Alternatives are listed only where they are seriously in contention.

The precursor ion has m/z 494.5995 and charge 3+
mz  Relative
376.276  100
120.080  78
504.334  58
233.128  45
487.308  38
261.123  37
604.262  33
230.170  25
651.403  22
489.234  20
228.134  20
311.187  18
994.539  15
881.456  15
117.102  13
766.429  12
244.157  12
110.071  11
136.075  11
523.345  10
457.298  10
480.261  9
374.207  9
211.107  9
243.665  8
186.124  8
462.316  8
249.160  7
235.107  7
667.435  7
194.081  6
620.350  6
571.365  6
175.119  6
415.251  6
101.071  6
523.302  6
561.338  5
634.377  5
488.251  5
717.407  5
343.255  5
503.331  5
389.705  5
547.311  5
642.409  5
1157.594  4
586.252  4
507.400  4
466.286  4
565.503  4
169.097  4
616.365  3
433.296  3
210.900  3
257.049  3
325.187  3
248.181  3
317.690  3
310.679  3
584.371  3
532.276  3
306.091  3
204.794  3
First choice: VQPYLDDFQK(tmt)
Conf.: 99%
PTMs: a TMT 6/10/11-plex tag on K10; Monoisotopic mass: 1480.7765 Da; Intensity explained: 71%; Backbone bonds with an ion: 8 of 9; Protein: Apolipoprotein A-I (APOA1, A0ABI7YH13); Measured neutral mass: 1480.777 Da; Order not shown by the fragments: V1-Q2
Ions assigned: 101.071 imm(Q); 120.080 imm(F); 136.075 imm(Y); 211.107 b2-NH3; 228.134 b2; 230.170 tag ion; 233.128 internal-PY-CO; 244.157 y2-NH3^2+; 261.123 internal-PY; 317.690 y3-NH3^2+; 325.187 b3; 374.207 internal-PYL; 376.276 y1; 487.308 y2-NH3; 488.251 b4; 489.234 internal-PYLD; 504.334 y2; 604.262 internal-PYLDD; 634.377 y3-NH3; 651.403 y3; 766.429 y4; 881.456 y5; 994.539 y6; 1157.594 y7

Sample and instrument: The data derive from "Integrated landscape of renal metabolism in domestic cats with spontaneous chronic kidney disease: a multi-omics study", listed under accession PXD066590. Material from Felis catus was analysed. The sample: material: kidney medulla. The proteins were cleaved with trypsin. The experiment used Orbitrap Fusion Lumos as its mass spectrometer.